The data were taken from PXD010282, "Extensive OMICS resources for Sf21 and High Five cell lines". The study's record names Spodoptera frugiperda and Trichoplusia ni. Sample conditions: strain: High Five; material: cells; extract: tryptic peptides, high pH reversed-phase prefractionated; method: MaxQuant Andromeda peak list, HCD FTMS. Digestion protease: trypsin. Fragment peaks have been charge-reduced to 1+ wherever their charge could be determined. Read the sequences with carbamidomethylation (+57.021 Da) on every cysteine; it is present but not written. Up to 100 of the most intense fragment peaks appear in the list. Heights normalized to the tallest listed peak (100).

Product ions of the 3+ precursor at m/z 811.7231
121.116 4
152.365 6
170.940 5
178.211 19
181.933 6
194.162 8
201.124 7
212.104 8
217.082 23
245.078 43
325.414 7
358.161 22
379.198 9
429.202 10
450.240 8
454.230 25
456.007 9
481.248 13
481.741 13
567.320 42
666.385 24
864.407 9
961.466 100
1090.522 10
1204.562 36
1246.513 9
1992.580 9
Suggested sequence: DELAADLGTMVINEPDADLATMK
P(correct): 0.90
Mods: none | Molecular formula: C102H169N25O39S2 | Theoretical neutral mass: 2432.1451 Da | Cleavages seen: 9 of 22 | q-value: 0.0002 | Protein match: non-specific serine/threonine protein kinase (LOC113500953, A0A7E5WAL1) | Taxon: Trichoplusia ni | Neutral mass: 2432.147 Da
Peak labels:
m/z 379.198: y3+
m/z 450.240: y4+
m/z 864.407: y8+
m/z 961.466: y9+
m/z 1090.522: y10+
m/z 1204.562: y11+
m/z 245.078: b2+
m/z 358.161: b3+
m/z 429.202: b4+
m/z 217.082: a2+
m/z 454.230: int(INEP)